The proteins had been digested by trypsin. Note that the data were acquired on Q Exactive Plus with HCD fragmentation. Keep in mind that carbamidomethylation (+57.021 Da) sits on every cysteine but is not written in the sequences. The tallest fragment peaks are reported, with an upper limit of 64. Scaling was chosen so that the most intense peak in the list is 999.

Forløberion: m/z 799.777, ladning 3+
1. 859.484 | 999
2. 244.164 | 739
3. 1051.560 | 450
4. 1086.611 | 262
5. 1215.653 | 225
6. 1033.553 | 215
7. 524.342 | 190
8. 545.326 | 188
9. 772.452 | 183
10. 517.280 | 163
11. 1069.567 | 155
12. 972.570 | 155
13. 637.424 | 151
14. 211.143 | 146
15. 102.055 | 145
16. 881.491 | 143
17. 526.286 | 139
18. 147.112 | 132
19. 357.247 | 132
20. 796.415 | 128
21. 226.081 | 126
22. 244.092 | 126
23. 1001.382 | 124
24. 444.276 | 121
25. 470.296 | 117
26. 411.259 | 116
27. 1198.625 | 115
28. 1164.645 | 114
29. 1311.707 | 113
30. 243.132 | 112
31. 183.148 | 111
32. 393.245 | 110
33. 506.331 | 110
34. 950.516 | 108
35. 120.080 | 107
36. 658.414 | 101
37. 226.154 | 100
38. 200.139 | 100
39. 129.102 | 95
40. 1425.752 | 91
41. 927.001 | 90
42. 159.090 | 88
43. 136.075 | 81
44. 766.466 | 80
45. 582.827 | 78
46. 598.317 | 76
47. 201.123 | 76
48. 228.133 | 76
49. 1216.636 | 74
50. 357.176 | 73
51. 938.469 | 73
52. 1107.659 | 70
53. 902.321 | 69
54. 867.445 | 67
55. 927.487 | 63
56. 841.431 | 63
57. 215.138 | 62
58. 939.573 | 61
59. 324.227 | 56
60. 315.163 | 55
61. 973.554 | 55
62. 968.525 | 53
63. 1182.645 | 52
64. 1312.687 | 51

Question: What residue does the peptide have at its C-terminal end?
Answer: Lysine, written K.

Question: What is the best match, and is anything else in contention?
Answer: {"LPISIIEDSTIENISNLTSLPK": "95%"}

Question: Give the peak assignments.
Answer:
m/z 147.11: y1
m/z 244.16: y2
m/z 357.25: y3
m/z 444.28: y4
m/z 545.33: y5
m/z 658.41: y6
m/z 772.45: y7
m/z 859.48: y8
m/z 972.57: y9
m/z 1086.61: y10
m/z 1215.65: y11
m/z 211.14: b2
m/z 324.23: b3
m/z 411.26: b4
m/z 524.34: b5
m/z 637.42: b6
m/z 766.47: b7
m/z 881.49: b8
m/z 968.53: b9
m/z 1069.57: b10
m/z 1182.65: b11
m/z 1311.71: b12
m/z 1425.75: b13
m/z 129.10: y1-H2O
m/z 226.15: y2-H2O
m/z 1198.63: y11-NH3
m/z 393.25: b4-H2O
m/z 506.33: b5-H2O
m/z 950.52: b9-H2O
m/z 1051.56: b10-H2O
m/z 1164.65: b11-H2O
m/z 183.15: a2
m/z 200.14: int(NI-CO)
m/z 201.12: int(IS)
m/z 215.14: int(TI)
m/z 226.08: int(EN-H2O)
m/z 228.13: int(NI)
m/z 243.13: int(IE)
m/z 244.09: int(EN)
m/z 315.16: int(NIS)
m/z 357.18: int(IEN)
m/z 102.06: immonium E

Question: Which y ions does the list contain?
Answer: y1, y2, y3, y4, y5, y6, y7, y8, y9, y10 and y11.

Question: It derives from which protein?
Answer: NAD(P)H-quinone oxidoreductase subunit I, chloroplastic (ndhI, A0A2Z6DTC8), residues 145 to 166; the same sequence is also encoded elsewhere (other genes: 1).

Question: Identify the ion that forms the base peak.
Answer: The m/z 859.484 peak is y8, meaning the last 8 residues (SNLTSLPK), charge 1+.